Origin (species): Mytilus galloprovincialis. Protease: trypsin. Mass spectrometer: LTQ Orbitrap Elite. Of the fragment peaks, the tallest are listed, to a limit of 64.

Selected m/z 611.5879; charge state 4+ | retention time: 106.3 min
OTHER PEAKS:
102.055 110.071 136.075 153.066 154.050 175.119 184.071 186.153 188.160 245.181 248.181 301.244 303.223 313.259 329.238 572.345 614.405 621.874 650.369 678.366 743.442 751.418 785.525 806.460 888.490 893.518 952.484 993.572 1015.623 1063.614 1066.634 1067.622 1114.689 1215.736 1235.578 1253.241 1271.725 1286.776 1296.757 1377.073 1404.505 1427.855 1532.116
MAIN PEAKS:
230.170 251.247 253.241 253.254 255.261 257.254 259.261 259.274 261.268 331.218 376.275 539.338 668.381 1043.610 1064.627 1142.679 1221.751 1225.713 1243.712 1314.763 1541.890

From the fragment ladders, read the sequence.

Charge 4+ and m/z 611.5879 put the neutral mass of the precursor at 2442.322 Da.

Beginning at water plus a proton (19.018), read the y ions from the C-terminus:
y1 376.275: +357.257 = K(+229.16)
y2 539.338: +163.063 = Y
y3 668.381: +129.043 = E
Delta (MH+ - last y): 1774.95 = residues not identified by this step

b series read N-terminus first; origin at a proton (1.007):
b1 331.218: +330.211 = T with the terminal +229.16
b3 785.525: +454.307 = a gap (could be K(+229.16) + P, in either order)
b5 1043.610: +258.085 = possibly E + E
b6 1142.679: +99.069 = V
b8 1314.763: +172.084 = a gap (could be A + T, in either order)
b9 1427.855: +113.092 = L/I
b ion 1541.890: +114.035 = possibly N, or G + G

The complement of y 668.381 lies 234.07 from b 1541.890: a gap (could be M(+15.99) + S, in either order)

Result: [TMT6plex]-T[454.307 Da][258.085 Da]V[172.084 Da]L[114.035 Da][234.07 Da]EYK[TMT6plex], incomplete where a mass is shown. Leu and Ile weigh the same, so both are written L.

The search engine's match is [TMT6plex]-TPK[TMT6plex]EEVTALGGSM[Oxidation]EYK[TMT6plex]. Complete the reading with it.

454.307 Da is PK[TMT6plex], whose residues add up to 454.311.
258.085 Da is EE, whose residues add up to 258.085.
172.084 Da is TA, whose residues add up to 172.085.
114.035 Da is GG, whose residues add up to 114.043.
234.07 Da is SM[Oxidation], whose residues add up to 234.067.
The whole peptide comes to 2442.328 Da, against 2442.322 measured.

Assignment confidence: 0.99
Peak annotations:
- 102.055: Imm-E
- 136.075: Imm-Y
- 230.170: tag ion
- 303.223: a1
- 331.218: b1
- 376.275: y1
- 539.338: y2
- 650.369: y3-H2O
- 668.381: y3
- 751.418: y4-CH4SO
- 785.525: b3
- 888.490: b13 2+
- 1015.623: a5
- 1043.610: b5
- 1114.689: a6
- 1142.679: b6
- 1225.713: b7-H2O
- 1286.776: a8
- 1296.757: b8-H2O
- 1314.763: b8
- 1427.855: b9
- 1541.890: b11